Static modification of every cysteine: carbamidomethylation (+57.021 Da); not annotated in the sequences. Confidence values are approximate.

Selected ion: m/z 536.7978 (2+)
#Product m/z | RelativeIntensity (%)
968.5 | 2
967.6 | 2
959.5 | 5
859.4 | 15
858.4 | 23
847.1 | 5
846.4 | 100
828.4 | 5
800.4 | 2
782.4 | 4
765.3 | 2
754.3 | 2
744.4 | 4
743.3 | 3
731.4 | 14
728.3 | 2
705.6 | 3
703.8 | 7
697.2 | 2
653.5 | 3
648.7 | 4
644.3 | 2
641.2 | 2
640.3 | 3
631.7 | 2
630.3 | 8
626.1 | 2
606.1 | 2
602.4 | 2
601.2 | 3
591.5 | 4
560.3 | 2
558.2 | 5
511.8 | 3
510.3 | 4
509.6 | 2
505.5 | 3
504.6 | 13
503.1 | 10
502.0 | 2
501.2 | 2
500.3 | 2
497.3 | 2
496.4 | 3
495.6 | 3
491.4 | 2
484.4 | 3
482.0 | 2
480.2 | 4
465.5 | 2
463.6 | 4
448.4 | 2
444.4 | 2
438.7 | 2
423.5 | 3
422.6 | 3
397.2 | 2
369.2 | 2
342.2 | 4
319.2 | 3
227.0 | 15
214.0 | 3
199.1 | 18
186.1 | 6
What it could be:
- LLS[+27.9949]TDPVTAK (90%)
PTMs: formylation on S3 | Monoisotopic mass: 1071.5812 Da | Bonds covered: 6 of 9 | Measured neutral mass: 1071.581 Da | Order not fixed by the main ion series: P6-V7, T8-K10
Ions assigned: a2 (199.1), b2 (227.0), y3 (319.2), b3 (342.2), y9^2 (480.2), b5 (558.2), y6 (630.3), y7 (731.4), y8-H2O (828.4), y8 (846.4), y9 (959.5)

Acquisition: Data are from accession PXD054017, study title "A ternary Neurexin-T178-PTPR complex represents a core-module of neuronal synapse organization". The study's record names Mus musculus and Rattus norvegicus. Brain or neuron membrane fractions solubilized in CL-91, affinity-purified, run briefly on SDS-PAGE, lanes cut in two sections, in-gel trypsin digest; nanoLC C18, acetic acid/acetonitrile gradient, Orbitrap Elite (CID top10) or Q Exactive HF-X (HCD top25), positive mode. Sample conditions: material: brain membrane fraction; genotype: NRX3 knockout; treatment: affinity purification with anti-NRX3; method: Orbitrap Elite, CID top10. Proteolysis was carried out with trypsin. The peptide ions were fragmented by CID. MS2 resolution: low (0.5 m/z tolerance).